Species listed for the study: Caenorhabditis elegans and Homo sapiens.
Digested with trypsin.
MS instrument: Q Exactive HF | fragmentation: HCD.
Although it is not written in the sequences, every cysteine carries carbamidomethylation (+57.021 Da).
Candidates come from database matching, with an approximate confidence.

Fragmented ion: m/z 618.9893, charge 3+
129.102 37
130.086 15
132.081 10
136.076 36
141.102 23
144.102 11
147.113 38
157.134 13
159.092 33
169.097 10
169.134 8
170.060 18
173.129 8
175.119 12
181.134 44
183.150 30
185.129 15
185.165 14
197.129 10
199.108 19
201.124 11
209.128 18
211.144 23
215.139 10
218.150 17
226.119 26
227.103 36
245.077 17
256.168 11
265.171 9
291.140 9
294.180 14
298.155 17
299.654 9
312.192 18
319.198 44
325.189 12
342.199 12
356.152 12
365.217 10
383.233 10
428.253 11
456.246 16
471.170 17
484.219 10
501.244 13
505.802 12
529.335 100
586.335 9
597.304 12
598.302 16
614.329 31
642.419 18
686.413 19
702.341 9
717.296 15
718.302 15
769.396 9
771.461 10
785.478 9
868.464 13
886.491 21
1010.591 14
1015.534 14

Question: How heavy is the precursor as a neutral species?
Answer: 1853.946 Da. Working: subtract the proton mass 1.00728 from the m/z, then multiply by 3.

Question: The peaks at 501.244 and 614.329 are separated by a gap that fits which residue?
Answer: Here the gap is 113.085, a match for leucine or isoleucine (L/I) with its residue mass of 113.084.

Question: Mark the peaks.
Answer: y1 +K = 147.113, y2 +A = 218.150, y3 +T = 319.198, y5 +PI = 529.335, y5 2+ = 265.171, y6 +L = 642.419, y7 +E = 771.461, y8 +D = 886.491, y9 +E = 1015.534, b4 = 501.244, b5 +I = 614.329, y1-H2O = 129.102, y1-NH3 = 130.086, y2-NH3 = 201.124, y5-H2O 2+ = 256.168, b2-NH3 = 298.155, b4-NH3 = 484.219, b5-NH3 = 597.304, a5 = 586.335, internal PIT-H2O = 294.180, internal PIT = 312.192, internal KADI = 428.253, internal PEED = 471.170, imm. W = 159.092

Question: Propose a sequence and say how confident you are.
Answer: WKADIPEEDELPITAK
Est. probability: 0.99

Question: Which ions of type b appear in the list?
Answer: b4 and b5.

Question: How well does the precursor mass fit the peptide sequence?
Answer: m/z calculated: 618.9876. Resulting error: +2.7 ppm.

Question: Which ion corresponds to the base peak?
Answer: mz=529.335; ion=y5; description=the last 5 residues (PITAK), charge 1+

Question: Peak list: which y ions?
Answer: y1, y2, y3, y5, y6, y7, y8 and y9.